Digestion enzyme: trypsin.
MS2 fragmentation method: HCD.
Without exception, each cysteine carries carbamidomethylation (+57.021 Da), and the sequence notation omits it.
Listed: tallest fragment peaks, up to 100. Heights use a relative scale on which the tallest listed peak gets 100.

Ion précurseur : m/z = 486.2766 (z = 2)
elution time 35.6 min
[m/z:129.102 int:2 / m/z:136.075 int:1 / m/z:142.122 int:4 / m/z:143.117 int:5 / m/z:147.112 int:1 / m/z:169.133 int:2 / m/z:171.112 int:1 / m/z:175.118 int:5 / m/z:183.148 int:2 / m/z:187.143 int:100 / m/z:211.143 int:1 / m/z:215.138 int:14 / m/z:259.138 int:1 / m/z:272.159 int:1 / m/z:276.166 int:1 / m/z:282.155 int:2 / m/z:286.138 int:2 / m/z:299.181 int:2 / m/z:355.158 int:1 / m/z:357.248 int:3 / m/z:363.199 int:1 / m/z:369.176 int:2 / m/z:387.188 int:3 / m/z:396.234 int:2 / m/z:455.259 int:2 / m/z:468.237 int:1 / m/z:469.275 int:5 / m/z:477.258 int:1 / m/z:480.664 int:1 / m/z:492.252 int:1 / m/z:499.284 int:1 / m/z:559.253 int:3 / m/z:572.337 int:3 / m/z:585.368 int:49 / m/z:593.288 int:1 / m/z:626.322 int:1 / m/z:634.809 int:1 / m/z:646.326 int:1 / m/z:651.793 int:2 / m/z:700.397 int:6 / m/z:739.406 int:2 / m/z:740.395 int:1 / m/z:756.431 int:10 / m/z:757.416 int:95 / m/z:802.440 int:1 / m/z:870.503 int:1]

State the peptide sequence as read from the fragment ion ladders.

The neutral mass of the precursor (m/z 486.2766, 2+) is 970.539 Da.

y series, C-terminal residue first, counted from water plus a proton (19.018):
y1 175.118: +156.100 = R
y2 276.166: +101.048 = T
y(n) 585.368: +309.202 = an unassigned stretch
y(n) 700.397: +115.029 = possibly D
y(n) 757.416: +57.019 = G
y(n) 870.503: +113.087 = L/I
Last y -> MH+ (whole peptide): 101.04 = T

b series, read from the N-terminus, starting from a proton (1.007):
b2 215.138: +214.131 = a mass that would fit L/I + T
b3 272.159: +57.021 = G
b4 387.188: +115.029 = possibly D

The steps fix TLG<115.029><309.202>TR, where a mass stands for residues that they leave open. L = Leu or Ile.

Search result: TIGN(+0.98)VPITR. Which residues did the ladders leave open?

Gap 115.029 -> N(+0.98) (115.027)
Gap 309.202 -> VPI (309.205)
Total: 970.545 Da calculated, 970.539 Da from the precursor.

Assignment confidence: high
Marked peaks: 187.143: a2, 757.416: y7, 585.368: y5, 215.138: b2, 700.397: y6, 143.117: int IG-CO, 469.275: y4-NH3, 175.118: y1, 387.188: b4, 369.176: b4-H2O, 286.138: int IGN(+0.98), 183.148: int PI-CO, 739.406: y7-H2O, 272.159: b3, 740.395: y7-NH3, 259.138: y2-NH3, 171.112: int IG, 211.143: int PI, 870.503: y8, 276.166: y2